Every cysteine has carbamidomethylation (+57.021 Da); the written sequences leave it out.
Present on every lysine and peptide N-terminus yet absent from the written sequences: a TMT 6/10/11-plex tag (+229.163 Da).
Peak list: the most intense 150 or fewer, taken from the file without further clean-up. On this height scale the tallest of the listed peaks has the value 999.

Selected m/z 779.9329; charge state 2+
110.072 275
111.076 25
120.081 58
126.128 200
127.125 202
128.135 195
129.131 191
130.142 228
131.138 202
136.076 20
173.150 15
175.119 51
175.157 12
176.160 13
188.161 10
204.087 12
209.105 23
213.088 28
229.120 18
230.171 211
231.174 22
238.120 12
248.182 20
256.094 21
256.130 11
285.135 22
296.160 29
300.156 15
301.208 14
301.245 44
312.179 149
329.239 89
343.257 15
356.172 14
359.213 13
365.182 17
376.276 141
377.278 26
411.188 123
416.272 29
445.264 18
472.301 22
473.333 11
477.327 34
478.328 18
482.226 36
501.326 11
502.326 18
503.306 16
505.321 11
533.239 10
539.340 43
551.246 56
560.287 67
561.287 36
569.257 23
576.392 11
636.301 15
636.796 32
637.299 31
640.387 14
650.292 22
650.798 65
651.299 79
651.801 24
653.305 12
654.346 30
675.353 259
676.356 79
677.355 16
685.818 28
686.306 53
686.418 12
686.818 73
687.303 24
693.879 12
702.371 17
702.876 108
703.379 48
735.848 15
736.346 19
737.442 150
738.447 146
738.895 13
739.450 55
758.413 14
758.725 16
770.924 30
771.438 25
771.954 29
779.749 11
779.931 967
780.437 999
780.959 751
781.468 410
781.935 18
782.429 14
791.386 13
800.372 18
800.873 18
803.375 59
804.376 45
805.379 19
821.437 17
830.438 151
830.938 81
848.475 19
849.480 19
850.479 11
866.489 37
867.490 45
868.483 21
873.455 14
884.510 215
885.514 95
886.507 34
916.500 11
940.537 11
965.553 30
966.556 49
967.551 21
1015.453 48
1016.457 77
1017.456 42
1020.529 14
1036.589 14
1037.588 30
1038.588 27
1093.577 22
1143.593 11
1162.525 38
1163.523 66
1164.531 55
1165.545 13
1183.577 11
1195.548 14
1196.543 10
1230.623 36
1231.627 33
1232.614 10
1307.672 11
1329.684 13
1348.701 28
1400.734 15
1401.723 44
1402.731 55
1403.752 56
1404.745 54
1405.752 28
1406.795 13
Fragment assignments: y_1 +K 376.276; y_2 +Y 539.340; y_5 +PTF 884.510; y_8 +SGD 1143.593; y_9 +S 1230.623; b_1 +V 329.239; b_2 +S 416.272; b_3 +S 503.306; b_5 +GD 675.353; b_7 +PT 873.455; b_8 +F 1020.529; b_9 +Y 1183.577; y_5-NH3 867.490; a_1 301.245; precursor-H2O²⁺ 770.924; precursor²⁺ 779.931; immonium F 120.081; immonium Y 136.076; tag ion 230.171; tag reporter 126.128; tag reporter 127.125; tag reporter 128.135; tag reporter 129.131; tag reporter 130.142; tag reporter 131.138; tag ion 13C 231.174; y_1 13C 377.278; b_5 13C 676.356; b_5 13C2 677.355; precursor²⁺ 13C 780.437; y_5 13C 885.514; y_9 13C 1231.627
Interpretation: VSSGDPTFYK, firm, 99%
PTMs: only the fixed ones
Chemical formula: C66[13C]8H113N13[15N]2O21
Monoisotopic mass: 1557.8445 Da
Precursor error: +4.4 ppm
Intensity explained: 48%
Backbone bonds with an ion: 7 of 9
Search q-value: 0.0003
Organism: Rattus norvegicus
Measured neutral mass: 1557.851 Da
Residues whose order the peaks leave open: G4-D5, P6-T7

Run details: The specimen is from Rattus norvegicus. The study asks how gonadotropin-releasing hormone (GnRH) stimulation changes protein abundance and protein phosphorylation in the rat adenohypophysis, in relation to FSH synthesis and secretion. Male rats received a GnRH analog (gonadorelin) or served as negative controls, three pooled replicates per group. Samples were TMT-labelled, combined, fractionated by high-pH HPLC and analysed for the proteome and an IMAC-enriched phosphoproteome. Recorded for this sample: material: adenohypophysis; multiplexed conditions: negative control and GnRH (gonadorelin) treated. Proteins were cut into peptides with trypsin. Instrument: Q Exactive HF, HCD.